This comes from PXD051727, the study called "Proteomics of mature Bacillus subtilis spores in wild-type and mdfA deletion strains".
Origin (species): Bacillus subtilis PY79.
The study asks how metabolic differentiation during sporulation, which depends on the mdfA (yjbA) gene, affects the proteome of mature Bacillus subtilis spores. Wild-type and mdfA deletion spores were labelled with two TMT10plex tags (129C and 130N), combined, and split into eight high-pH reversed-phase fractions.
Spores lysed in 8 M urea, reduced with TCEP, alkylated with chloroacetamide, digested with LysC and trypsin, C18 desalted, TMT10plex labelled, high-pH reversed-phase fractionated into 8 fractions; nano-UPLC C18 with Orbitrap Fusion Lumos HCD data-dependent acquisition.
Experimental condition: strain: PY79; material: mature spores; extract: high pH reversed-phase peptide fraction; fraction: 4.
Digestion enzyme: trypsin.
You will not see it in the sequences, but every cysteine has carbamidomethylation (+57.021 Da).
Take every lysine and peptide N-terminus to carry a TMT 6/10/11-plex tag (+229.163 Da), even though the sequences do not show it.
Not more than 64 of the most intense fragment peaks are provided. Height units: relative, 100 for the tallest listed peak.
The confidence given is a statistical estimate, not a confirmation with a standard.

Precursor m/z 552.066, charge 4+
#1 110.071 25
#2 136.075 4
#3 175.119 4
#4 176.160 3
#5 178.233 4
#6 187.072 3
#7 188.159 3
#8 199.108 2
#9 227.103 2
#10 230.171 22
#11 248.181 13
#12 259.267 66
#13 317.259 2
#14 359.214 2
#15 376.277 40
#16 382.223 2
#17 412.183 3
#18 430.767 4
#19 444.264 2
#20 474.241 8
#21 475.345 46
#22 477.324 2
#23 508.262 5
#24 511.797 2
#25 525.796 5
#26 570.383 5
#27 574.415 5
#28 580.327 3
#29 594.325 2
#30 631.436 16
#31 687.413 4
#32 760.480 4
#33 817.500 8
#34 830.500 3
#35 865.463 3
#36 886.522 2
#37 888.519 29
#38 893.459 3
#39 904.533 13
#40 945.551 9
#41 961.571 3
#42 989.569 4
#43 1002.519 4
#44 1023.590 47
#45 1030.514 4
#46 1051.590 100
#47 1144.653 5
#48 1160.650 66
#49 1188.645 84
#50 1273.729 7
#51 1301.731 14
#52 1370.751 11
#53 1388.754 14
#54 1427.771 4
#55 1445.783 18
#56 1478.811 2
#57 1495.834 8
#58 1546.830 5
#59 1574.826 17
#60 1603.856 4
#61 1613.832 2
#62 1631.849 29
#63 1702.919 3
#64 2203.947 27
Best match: EDGKYHLSGEGVVK (confidence 99%)
Modified residues: only the fixed ones
Molecular formula: C90[13C]12H164N21[15N]3O29
Matched intensity: 75%
Bond coverage: 12 of 13
From protein: Enolase (eno, P37869)
Order not shown by the fragments: G3-K4
Annotated peaks: y1 (376.277); y2 (475.345); y3 (574.415); y4 (631.436); y5 (760.480); y6 (817.500); y7 (904.533); b1 (359.214); b2 (474.241); b4 (888.519); b5 (1051.590); b6 (1188.645); b7 (1301.731); b8 (1388.754); b9 (1445.783); b10 (1574.826); b11 (1631.849); y7-H2O (886.522); b8-H2O (1370.751); b9-H2O (1427.771); b11-H2O (1613.832); a5 (1023.590); a6 (1160.650); a7 (1273.729); a10 (1546.830); a11 (1603.856); internal-GE (187.072); Imm-H (110.071); Imm-Y (136.075); tag ion (230.171)